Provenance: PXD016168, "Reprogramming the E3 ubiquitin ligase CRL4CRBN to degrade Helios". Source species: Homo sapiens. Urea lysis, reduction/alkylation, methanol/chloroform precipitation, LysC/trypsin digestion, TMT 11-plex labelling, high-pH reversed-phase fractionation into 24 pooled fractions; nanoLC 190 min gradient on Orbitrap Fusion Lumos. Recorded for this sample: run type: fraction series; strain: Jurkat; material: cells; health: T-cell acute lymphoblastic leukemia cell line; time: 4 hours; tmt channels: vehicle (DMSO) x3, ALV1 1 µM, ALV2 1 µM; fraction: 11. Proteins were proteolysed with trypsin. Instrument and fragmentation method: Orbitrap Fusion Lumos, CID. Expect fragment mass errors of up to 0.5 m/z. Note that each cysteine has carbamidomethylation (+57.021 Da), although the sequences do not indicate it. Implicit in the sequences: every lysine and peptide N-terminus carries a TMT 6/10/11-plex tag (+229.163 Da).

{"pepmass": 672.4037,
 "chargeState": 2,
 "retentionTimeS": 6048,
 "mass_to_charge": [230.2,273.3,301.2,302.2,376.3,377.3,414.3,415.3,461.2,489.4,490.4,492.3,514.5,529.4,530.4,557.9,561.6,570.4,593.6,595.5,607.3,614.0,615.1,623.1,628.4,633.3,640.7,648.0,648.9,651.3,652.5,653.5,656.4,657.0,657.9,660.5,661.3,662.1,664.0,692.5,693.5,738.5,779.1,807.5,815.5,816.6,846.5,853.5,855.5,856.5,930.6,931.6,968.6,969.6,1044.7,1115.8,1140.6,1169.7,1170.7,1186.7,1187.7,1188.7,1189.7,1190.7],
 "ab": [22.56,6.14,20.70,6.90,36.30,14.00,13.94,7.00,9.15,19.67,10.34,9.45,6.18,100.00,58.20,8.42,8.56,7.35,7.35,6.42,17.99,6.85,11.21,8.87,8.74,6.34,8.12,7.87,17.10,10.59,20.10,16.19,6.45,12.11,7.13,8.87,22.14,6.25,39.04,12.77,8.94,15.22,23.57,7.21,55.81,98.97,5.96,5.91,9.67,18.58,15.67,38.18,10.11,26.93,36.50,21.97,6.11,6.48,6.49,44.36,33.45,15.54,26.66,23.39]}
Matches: {"AIDYYLK": "confident, 99%"}
Molecular formula: C59[13C]8H104N10[15N]2O16; Theoretical neutral mass: 1342.7902 Da; Explained intensity: 27%; Backbone bonds with an ion: 6 of 6; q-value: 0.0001; Stretches of unproven order: none
Ion assignments: 376.3 y1+, 489.4 y2+, 652.5 y3+, 815.5 y4+, 930.6 y5+, 301.2 b1+, 414.3 b2+, 529.4 b3+, 692.5 b4+, 855.5 b5+, 968.6 b6+, 273.3 a1+